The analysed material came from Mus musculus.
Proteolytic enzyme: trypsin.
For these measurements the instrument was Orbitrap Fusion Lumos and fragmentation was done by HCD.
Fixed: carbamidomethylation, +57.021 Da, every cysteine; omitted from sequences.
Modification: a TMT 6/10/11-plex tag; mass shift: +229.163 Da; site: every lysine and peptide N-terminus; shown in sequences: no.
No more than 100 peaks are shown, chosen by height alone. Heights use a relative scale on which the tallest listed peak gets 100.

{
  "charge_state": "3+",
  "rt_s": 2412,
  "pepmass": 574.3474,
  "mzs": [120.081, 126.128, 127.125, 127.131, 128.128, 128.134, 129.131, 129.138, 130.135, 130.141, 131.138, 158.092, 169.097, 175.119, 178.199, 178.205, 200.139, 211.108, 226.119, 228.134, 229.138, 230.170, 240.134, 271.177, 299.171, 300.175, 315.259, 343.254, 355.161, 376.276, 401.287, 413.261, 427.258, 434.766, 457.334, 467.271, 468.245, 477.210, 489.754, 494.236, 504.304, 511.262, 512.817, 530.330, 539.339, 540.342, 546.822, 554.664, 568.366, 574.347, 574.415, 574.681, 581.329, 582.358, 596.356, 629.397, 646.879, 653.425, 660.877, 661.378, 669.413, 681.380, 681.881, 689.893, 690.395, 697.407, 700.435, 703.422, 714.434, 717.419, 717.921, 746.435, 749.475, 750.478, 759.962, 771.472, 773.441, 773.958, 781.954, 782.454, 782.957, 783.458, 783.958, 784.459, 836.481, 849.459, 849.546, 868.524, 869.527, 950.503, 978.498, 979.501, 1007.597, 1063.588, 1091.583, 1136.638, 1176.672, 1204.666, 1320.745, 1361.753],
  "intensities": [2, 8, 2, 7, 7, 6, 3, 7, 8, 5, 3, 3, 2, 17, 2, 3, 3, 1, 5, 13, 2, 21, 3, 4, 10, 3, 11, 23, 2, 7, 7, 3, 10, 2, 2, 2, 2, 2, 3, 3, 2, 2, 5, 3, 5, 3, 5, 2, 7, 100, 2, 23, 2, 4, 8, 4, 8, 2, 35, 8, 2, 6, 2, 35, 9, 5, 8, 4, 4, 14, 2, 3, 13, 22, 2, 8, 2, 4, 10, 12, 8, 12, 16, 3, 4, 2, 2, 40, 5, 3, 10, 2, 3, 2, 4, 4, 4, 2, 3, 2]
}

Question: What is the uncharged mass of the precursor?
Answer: Subtract 1.00728 from the m/z and multiply the result by 3: 1720.020 Da.

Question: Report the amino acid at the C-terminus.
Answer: It is arginine (R).

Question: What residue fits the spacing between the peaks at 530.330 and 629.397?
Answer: Measured gap 99.067 versus residue mass 99.068: a match to valine (V).

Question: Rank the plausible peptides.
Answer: IPQERPAAVELLR
Reliability: high
Competing matches: nothing close

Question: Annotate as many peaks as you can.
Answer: 126.128 reporter ion, 127.125 reporter ion, 127.131 reporter ion, 128.128 reporter ion, 128.134 reporter ion, 129.131 reporter ion, 129.138 reporter ion, 130.135 reporter ion, 130.141 reporter ion, 131.138 reporter ion, 158.092 y1-NH3, 169.097 internal PA, 175.119 y1, 226.119 internal PQ, 230.170 cleaved tag, 240.134 internal PAA, 271.177 y2-NH3, 315.259 a1, 343.254 b1, 355.161 internal PQE, 401.287 y3, 427.258 b5^2+, 434.766 y8^2+, 467.271 b6-NH3^2+, 468.245 internal PAAVE, 504.304 y9-NH3^2+, 511.262 internal PQER, 512.817 y9^2+, 530.330 y4, 546.822 b8^2+, 568.366 b3, 574.347 parent^3+, 574.681 parent^3+ 13C, 581.329 internal PAAVEL, 596.356 b9^2+, 629.397 y5, 660.877 b10^2+, 661.378 b10^2+ 13C, 669.413 a4, 681.380 y12-NH3^2+, 681.881 y12-NH3^2+ 13C, 689.893 y12^2+, 690.395 y12^2+ 13C, 697.407 b4, 700.435 y6, 717.419 b11^2+, 717.921 b11^2+ 13C, 771.472 y7, 773.958 b12^2+, 836.481 b5-NH3, 868.524 y8, 869.527 y8 13C, 1007.597 y9-NH3, 1136.638 y10-NH3, 1320.745 b10, 1361.753 y12-NH3

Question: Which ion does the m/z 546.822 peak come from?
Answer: m/z 546.822 is due to b8^2+, that is, the first 8 residues (IPQERPAA), charge 2+.